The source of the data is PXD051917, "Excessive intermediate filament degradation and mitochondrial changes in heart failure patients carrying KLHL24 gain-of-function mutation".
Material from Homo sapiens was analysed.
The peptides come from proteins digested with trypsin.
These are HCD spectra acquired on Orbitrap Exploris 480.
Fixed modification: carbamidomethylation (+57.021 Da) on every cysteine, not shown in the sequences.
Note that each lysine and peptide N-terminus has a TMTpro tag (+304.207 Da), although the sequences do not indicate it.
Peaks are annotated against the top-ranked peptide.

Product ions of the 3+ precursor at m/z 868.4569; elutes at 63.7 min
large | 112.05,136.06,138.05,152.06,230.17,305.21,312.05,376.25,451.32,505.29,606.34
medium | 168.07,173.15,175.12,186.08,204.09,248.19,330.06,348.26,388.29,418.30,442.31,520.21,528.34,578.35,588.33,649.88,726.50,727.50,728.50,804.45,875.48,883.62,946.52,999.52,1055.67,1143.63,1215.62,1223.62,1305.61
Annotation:
- y1 +K, 451.32
- y2 +K, 883.62
- y2++, 442.31
- y4 +GD, 1055.67
- y4++, 528.34
- y6++ +NE, 649.88
- y13++, 999.52
- b1 +A, 376.25
- b2 +E, 505.29
- b3 +T, 606.34
- b5 +PT, 804.45
- b6 +A, 875.48
- b7 +A, 946.52
- b10 +EDD, 1305.61
- b3-H2O, 588.33
- a1, 348.26
- a3, 578.35
- whole tag, 305.21
Proposed sequence: AETPTAAEDDNEGDKK
Probability: 99%
Next best: none
Modifications: only the fixed ones
Elemental formula: C91[13C]21H182N22[15N]6O41
Monoisotopic mass: 2602.3544 Da
Bonds covered: 10 of 15
From protein: Eukaryotic translation initiation factor 5B (EIF5B, O60841)
Residues: 299-314
Neutral mass: 2602.349 Da
Order taken from the database: P4-T5, E8-D10, N11-E12, G13-D14